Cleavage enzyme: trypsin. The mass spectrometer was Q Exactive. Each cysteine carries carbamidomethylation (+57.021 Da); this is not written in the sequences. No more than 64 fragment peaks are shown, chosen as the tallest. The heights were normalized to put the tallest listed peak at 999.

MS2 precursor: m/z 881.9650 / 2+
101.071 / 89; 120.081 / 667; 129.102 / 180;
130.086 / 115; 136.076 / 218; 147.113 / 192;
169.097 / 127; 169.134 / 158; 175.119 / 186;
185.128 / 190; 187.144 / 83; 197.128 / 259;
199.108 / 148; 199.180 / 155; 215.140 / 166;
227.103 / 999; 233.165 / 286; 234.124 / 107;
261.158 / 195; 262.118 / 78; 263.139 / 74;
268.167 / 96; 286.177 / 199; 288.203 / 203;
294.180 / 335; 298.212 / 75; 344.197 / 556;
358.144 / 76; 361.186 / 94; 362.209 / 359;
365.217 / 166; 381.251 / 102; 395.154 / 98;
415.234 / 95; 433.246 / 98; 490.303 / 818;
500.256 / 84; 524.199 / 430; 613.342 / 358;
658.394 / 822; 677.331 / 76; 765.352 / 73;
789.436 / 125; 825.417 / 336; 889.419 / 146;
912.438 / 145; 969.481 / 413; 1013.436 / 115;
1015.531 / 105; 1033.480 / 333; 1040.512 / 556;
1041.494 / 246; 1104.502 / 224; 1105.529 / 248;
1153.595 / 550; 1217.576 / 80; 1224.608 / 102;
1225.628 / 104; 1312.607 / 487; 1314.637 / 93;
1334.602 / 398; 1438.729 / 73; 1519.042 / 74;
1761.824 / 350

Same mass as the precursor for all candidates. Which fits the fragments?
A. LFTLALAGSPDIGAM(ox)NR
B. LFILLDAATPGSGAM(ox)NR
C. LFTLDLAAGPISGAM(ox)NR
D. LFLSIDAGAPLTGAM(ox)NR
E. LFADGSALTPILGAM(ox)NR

(A)
Count the b and y ions that match: 9 for A, 3 for B, 4 for C, 3 for D and 4 for E.

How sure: very strong
Fragment ions:
mz,ion
175.119,y1
677.331,y6
889.419,y8
1033.480,y10
1104.502,y11
1217.576,y12
825.417,y16^2
261.158,b2
362.209,b3
500.256,y5-64
613.342,y6-64
1040.512,y11-64
1153.595,y12-64
344.197,b3-18
233.165,a2
268.167,internal TLA-18
286.177,internal TLA
298.212,internal LAL
433.246,internal FTLA
120.081,imm. F